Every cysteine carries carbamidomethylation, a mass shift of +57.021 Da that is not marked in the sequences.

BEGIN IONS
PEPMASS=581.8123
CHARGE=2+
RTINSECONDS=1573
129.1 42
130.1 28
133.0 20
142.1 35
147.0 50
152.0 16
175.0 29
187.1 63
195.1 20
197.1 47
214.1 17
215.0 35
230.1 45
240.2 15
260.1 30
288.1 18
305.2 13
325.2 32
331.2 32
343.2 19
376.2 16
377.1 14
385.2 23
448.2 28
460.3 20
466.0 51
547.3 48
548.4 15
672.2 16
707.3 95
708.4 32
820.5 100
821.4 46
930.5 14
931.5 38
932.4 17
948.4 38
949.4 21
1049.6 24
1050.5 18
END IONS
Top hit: LTQLCSEALK
Assignment confidence: almost certain
Modifications: only the fixed ones
Theoretical neutral mass: 1161.6064 Da
Intensity explained: 64%
Bond coverage: 9 of 9
Residues the ladder does not order: none
Peak assignments:
y1+: 147.0
y2+: 260.1
y3+: 331.2
y4+: 460.3
y5+: 547.3
y6+: 707.3
y7+: 820.5
y8+: 948.4
y9+: 1049.6
b2+: 215.0
b3+: 343.2
y1-H2O+: 129.1
y8-H2O+: 930.5
b2-H2O+: 197.1
b3-H2O+: 325.2
a2+: 187.1
y5+ isotope: 548.4
y6+ isotope: 708.4
y7+ isotope: 821.4
y8+ isotope: 949.4
y9+ isotope: 1050.5

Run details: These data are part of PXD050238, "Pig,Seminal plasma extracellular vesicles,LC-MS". The sample analysed here came from Sus scrofa domesticus. Extracellular vesicles isolated from seminal plasma by differential ultracentrifugation and 0.22 µm filtration; lysed in 8 M urea, reduced, alkylated, trypsin-digested by FASP; C18 nano-LC with 12-step separation on Orbitrap Fusion, data-dependent MS/MS. The sample: strain: Yorkshire; material: seminal plasma extracellular vesicles; extract: ultracentrifugation-isolated vesicles, urea lysis, FASP trypsin digest. The protease here was trypsin. Tandem mass spectra were obtained on Orbitrap Fusion by means of HCD fragmentation. Fragment m/z values are accurate only to about 0.5.